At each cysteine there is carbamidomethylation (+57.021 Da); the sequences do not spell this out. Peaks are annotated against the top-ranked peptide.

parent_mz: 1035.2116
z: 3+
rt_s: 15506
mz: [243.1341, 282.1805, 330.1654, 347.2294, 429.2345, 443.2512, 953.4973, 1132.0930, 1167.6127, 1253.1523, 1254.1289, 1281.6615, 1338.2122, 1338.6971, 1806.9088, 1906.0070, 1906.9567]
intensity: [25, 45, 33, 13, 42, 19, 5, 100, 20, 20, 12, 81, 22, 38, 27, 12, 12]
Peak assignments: y3 at 347.2294; y17 at 1806.9088; y18 at 1906.0070; y18 2+ at 953.4973; y21 2+ at 1132.0930; y22 2+ at 1167.6127; y24 2+ at 1253.1523; y25 2+ at 1281.6615; y26 2+ at 1338.2122; b4 at 429.2345; b3-H2O at 282.1805; LE internal at 243.1341; SLE internal at 330.1654; SLEL internal at 443.2512
Possible identities: {"VSLELGGNAPFIVFDDADLDKAVEGAIISK": 0.45, "VSLELGGNAPFIVFDDADLDKAVEGALISK": 0.45}
I/L variants: identical fragment masses.
Measured neutral mass: 3102.613 Da

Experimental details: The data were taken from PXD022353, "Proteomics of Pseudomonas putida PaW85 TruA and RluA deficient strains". organism=Pseudomonas putida KT2440. Protease used: trypsin. What were the spectra measured on? LTQ Orbitrap XL.